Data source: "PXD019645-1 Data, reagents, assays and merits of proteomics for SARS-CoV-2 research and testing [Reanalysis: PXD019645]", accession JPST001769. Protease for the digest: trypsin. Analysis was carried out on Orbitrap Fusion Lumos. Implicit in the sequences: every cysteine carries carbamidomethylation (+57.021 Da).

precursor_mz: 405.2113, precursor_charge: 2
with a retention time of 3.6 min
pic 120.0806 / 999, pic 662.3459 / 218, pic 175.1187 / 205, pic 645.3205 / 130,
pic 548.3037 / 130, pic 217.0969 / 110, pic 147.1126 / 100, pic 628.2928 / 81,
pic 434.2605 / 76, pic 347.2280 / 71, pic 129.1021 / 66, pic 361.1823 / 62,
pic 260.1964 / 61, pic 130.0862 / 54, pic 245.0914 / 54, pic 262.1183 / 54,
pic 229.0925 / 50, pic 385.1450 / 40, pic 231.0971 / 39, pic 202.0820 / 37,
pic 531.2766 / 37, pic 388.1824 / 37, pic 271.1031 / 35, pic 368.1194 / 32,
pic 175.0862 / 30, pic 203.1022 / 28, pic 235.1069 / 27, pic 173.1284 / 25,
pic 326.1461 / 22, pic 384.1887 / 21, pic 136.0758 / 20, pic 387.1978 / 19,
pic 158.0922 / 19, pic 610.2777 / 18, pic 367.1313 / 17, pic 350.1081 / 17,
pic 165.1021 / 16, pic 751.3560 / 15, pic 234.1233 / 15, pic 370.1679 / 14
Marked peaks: 147.1126 = y1 +K | 260.1964 = y2 +L | 347.2280 = y3 +S | 434.2605 = y4 +S | 548.3037 = y5 +N | 662.3459 = y6 +N | 262.1183 = b2 +FN | 129.1021 = y1-H2O | 130.0862 = y1-NH3 | 531.2766 = y5-NH3 | 645.3205 = y6-NH3 | 245.0914 = b2-NH3 | 234.1233 = a2 | 202.0820 = int NS | 229.0925 = int NN | 120.0806 = imm(F)
Ranking:
1. FNNSSLK: 0.99
Formula: C35H56N10O12
Error: +0.2 ppm
Cleavages seen: 6 of 6
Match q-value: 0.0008
Measured neutral mass: 808.408 Da
Stretches of unproven order: none